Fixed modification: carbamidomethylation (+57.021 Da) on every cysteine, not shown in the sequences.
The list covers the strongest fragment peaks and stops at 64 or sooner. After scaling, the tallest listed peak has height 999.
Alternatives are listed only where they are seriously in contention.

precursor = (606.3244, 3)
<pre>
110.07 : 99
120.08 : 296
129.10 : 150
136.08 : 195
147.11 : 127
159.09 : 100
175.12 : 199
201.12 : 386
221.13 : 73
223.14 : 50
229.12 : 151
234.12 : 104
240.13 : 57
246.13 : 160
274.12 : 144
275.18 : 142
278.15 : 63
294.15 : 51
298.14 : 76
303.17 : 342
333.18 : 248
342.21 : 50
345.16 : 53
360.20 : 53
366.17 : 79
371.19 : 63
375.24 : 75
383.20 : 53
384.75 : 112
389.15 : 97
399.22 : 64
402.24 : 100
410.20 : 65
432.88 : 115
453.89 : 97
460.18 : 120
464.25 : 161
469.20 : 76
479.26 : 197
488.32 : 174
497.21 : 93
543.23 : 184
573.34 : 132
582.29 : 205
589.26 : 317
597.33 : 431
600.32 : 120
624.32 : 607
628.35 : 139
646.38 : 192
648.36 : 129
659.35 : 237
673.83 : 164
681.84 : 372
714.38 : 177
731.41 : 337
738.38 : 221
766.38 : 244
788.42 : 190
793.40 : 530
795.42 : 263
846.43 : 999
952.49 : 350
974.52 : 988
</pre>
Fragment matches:
175.12	y1 +R
375.24	y3 +SL
488.32	y4 +L
731.41	y6 +QD
846.43	y7 +D
974.52	y8 +K
624.32	y10^2 +CL
681.84	y11^2 +D
738.38	y12^2 +L
229.12	b2 +DI
342.21	b3 +L
714.38	y6-NH3
479.26	y8-NH3^2
201.12	a2
600.32	precursor-H2O^3
Matches:
  DILLDCLKDQDLSLR (prob. 99%)
Explained intensity: 40%
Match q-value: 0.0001
Protein match: AP-1 complex subunit gamma (BN1205_098730, B6K954)
Residues: 348-362

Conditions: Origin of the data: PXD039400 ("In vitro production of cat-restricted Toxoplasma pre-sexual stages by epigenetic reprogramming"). The study's record names Homo sapiens and Toxoplasma gondii RH. Conditions of this sample: strain: RH AP2XII-1 mAID / AP2XI-2 mAID; material: infected human foreskin fibroblast cells; genotype: AP2XII-1 and AP2XI-2 conditional double knockdown (auxin-inducible degron); treatment: indole-3-acetic acid (AP2 depletion); time: 48 h; medium: DMEM with 10% fetal bovine serum. Cleavage enzyme: trypsin. The instrument was Q Exactive HF.